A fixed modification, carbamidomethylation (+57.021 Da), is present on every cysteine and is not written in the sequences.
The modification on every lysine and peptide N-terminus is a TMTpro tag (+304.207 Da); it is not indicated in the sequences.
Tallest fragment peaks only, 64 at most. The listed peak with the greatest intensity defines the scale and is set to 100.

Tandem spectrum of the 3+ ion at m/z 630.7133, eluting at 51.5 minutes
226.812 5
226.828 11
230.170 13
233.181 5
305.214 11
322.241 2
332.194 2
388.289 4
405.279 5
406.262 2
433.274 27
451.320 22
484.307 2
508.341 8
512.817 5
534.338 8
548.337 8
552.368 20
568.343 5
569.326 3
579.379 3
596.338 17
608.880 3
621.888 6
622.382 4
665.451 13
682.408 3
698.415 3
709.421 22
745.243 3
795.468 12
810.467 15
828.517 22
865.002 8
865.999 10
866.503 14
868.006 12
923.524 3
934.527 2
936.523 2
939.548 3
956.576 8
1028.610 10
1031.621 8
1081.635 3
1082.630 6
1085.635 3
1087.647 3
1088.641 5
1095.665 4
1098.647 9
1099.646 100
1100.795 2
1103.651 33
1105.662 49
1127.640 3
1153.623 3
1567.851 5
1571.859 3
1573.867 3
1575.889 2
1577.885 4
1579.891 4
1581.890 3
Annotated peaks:
451.320 y1
508.341 y2
698.415 y3
795.468 y4
866.503 y5
923.524 y6
1153.623 y8
484.307 b3^2
512.817 b4^2
1095.665 b5
548.337 b5^2
305.214 whole tag
Interpretation: KTEGAPW(+3.99)GK
Estimated probability: 40%
Precursor neutral mass: 1889.118 Da

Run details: The digestion used trypsin. MS instrument: Orbitrap Fusion Lumos.